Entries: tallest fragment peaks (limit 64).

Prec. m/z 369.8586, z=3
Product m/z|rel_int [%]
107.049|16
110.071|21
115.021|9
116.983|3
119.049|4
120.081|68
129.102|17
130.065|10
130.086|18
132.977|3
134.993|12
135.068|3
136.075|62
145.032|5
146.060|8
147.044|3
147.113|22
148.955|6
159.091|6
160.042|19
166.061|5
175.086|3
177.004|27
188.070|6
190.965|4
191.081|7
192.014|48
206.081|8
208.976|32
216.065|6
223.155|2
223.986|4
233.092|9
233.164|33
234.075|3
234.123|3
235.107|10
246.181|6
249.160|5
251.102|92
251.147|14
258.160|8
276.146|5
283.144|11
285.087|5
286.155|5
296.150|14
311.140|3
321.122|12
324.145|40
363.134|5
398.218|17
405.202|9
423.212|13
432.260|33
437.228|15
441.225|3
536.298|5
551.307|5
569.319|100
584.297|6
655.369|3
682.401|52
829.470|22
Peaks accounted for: 147.113 is y1 +K; 246.181 is y2 +V; 432.260 is y3 +W; 569.319 is y4 +H; 682.401 is y5 +L; 829.470 is y6 +F; 129.102 is y1-H2O; 130.086 is y1-NH3; 551.307 is y4-H2O; 251.102 is a2; 258.160 is WV-CO internal; 283.144 is YF-CO internal; 286.155 is WV internal; 296.150 is HW-CO internal; 311.140 is YF internal; 324.145 is HW internal; 398.218 is FLH internal; 423.212 is HWV internal; 437.228 is LHW internal; 536.298 is LHWV internal; 584.297 is FLHW internal; 110.071 is immonium H; 120.081 is immonium F; 136.075 is immonium Y; 159.091 is immonium W
Sequence: DYFLHWVK - 99%
Modified residues: none; Calculated monoisotopic mass: 1106.5549 Da; Intensity explained: 64%; Organism: Mus musculus; Precursor neutral mass: 1106.554 Da; Cleavage: one end was not made by the enzyme; Residues whose order the peaks leave open: D1-Y2

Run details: Species of origin: Mus musculus. Sample conditions: material: testis; genotype: wild type; treatment: anti-DNALI1 immunoprecipitation; extract: anti-DNALI1 immunoprecipitate; method: Orbitrap Fusion HCD DDA. The peptides come from proteins digested with trypsin. Where isotope peaks gave a fragment's charge, it was converted to its singly charged m/z.